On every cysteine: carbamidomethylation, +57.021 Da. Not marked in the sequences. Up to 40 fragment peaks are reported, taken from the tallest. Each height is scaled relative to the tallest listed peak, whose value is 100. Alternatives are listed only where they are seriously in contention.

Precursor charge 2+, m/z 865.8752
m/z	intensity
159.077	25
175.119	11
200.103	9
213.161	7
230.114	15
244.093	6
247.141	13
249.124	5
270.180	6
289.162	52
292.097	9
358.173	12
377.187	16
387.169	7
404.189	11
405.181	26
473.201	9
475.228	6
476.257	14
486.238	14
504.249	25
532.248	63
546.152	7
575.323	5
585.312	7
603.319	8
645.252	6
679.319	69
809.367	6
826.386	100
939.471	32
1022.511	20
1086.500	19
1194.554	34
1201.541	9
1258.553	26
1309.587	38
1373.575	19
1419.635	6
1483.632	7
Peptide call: TGAQDGDM(ox)IFFGADNR
Est. probability: 0.99
Theoretical neutral mass: 1729.7366 Da
Mass error: -0.4 ppm
Backbone bonds with an ion: 14 of 15
Species: Enterobacter cloacae
Stretches of unproven order: T1-G2
Fragment ions:
- b(2), 159.077
- y(1), 175.119
- int(AQ), 200.103
- b(3), 230.114
- int(QD), 244.093
- y(2), 289.162
- b(4), 358.173
- y(3), 404.189
- b(5), 473.201
- y(4), 475.228
- y(5), 532.248
- b(7), 645.252
- y(6), 679.319
- y(7)-NH3, 809.367
- y(7), 826.386
- y(8), 939.471
- y(9)-CH4SO, 1022.511
- y(9), 1086.500
- y(11)-CH4SO, 1194.554
- y(10), 1201.541
- y(11), 1258.553
- y(12)-CH4SO, 1309.587
- y(12), 1373.575
- y(13)-H2O, 1483.632

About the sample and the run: The biological material was derived from Enterobacter cloacae. Cleaved with trypsin. Which instrument? Q Exactive Plus. Fragment m/z values are singly charged equivalents where a charge could be assigned, and as recorded otherwise.